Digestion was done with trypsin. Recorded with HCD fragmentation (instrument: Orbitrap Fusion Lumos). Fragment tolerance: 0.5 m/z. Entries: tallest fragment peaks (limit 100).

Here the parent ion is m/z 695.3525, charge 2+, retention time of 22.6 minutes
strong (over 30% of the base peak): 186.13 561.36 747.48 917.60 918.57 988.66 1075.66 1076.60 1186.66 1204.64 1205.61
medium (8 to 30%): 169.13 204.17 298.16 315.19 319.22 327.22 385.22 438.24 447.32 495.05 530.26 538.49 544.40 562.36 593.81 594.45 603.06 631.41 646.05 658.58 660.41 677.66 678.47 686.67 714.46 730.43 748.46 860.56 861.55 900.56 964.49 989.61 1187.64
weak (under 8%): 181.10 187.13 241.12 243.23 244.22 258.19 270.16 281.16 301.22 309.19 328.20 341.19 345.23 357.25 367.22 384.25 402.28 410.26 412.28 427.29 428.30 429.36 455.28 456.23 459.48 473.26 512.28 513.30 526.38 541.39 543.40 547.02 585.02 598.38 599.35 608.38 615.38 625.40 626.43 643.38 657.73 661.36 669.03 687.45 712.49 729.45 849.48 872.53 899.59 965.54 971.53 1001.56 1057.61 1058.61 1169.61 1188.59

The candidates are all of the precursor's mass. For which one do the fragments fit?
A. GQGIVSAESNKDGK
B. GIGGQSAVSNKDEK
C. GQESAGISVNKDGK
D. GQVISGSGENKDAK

C, peptide GQESAGISVNKDGK.

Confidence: 0.99
Labelled peaks: 204.17 is y2+, 319.22 is y3+, 447.32 is y4+, 561.36 is y5+, 660.41 is y6+, 747.48 is y7+, 860.56 is y8+, 917.60 is y9+, 988.66 is y10+, 495.05 is y10++, 1075.66 is y11+, 538.49 is y11++, 1204.64 is y12+, 603.06 is y12++, 186.13 is b2+, 315.19 is b3+, 402.28 is b4+, 473.26 is b5+, 530.26 is b6+, 730.43 is b8+, 1186.66 is b12+, 301.22 is y3-H2O+, 429.36 is y4-H2O+, 543.40 is y5-H2O+, 544.40 is y5-NH3+, 729.45 is y7-H2O+, 899.59 is y9-H2O+, 900.56 is y9-NH3+, 971.53 is y10-NH3+, 1057.61 is y11-H2O+, 1058.61 is y11-NH3+, 169.13 is b2-NH3+, 298.16 is b3-NH3+, 384.25 is b4-H2O+, 385.22 is b4-NH3+, 455.28 is b5-H2O+, 456.23 is b5-NH3+, 512.28 is b6-H2O+, 513.30 is b6-NH3+, 625.40 is b7-H2O+, 1169.61 is b12-NH3+, 615.38 is a7+, 593.81 is b12++ or y12-H2O++, 686.67 is precursor-H2O++, 562.36 is y5+ 13C, 661.36 is y6+ 13C, 748.46 is y7+ 13C, 861.55 is y8+ 13C, 918.57 is y9+ 13C, 989.61 is y10+ 13C, 1076.60 is y11+ 13C, 1205.61 is y12+ 13C